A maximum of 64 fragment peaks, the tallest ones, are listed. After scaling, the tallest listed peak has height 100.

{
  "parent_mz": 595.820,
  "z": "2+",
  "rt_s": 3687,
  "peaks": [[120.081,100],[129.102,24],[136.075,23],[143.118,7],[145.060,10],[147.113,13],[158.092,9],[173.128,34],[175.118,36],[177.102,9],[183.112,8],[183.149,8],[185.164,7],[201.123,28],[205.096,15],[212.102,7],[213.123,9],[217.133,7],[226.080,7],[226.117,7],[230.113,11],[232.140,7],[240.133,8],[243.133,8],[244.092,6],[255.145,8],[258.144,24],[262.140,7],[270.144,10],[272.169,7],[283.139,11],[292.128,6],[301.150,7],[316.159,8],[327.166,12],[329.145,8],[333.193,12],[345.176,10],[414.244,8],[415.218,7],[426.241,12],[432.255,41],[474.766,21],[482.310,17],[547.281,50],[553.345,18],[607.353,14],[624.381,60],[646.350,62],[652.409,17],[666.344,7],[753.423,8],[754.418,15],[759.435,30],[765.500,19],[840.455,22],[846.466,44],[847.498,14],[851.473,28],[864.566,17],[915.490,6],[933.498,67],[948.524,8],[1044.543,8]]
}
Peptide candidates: {"SGLSSLVDVTGR": "99%"}
Monoisotopic mass: 1189.6303 Da
Matched intensity: 44%
Bond coverage: 9 of 11
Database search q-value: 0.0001
Protein: Coiled-coil domain-containing protein 73 (Ccdc73, Q8CDM4)
Assignments: 145.06 (b2+), 158.09 (y1-NH3+), 173.13 (int(LS-CO)), 175.12 (y1+), 183.11 (int(LS-H2O)), 201.12 (int(LS)), 232.14 (y2+), 240.13 (b3-H2O+), 258.14 (b3+), 316.16 (y3-NH3+), 327.17 (b4-H2O+), 345.18 (b4+), 414.24 (y4-H2O+), 415.22 (int(SLVD)), 432.26 (y4+), 547.28 (y5+), 646.35 (y6+), 759.44 (y7+), 846.47 (y8+), 915.49 (y9-H2O+), 933.50 (y9+)

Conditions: The sample was taken from Mus musculus. Sample details: material: male germ cells; fraction: fraction 3. The protease here was trypsin. The spectra come from Q Exactive HF, and fragmentation was by HCD.